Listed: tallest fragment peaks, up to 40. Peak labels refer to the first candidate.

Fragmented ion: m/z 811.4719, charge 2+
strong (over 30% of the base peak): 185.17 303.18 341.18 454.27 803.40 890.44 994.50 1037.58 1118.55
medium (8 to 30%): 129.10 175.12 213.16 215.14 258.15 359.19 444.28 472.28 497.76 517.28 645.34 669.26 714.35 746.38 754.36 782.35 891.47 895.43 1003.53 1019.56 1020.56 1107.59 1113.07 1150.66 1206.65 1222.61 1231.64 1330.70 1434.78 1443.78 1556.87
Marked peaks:
m/z 129.10: y1-H2O+
m/z 258.15: b3+
m/z 341.18: b4-H2O+
m/z 359.19: b4+
m/z 444.28: a5+
m/z 454.27: b5-H2O+
m/z 472.28: b5+
m/z 714.35: y6+
m/z 1019.56: y9-H2O+
m/z 1020.56: y9-NH3+
m/z 1037.58: y9+
m/z 1150.66: y10+
Candidate: SGITIIPLISQTNHK, probable, 90%
Modified residues: none
Elemental formula: C72H124N20O22
Calculated mass: 1620.9199 Da
Error: +5.8 ppm
Cleavages seen: 5 of 14
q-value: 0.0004
Source protein: Malate dehydrogenase, mitochondrial (MDH1, P17505)
Species: Saccharomyces cerevisiae
Precursor neutral mass: 1620.929 Da
Order taken from the database: S1-I3, P7-I9, S10-K15

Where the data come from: The analysed material came from Saccharomyces cerevisiae. Experimental condition: material: mitochondria; genotype: fmp40 deletion; method: Orbitrap Exploris 480, DDA positive mode. Protease used: trypsin. How were the ions fragmented? By HCD.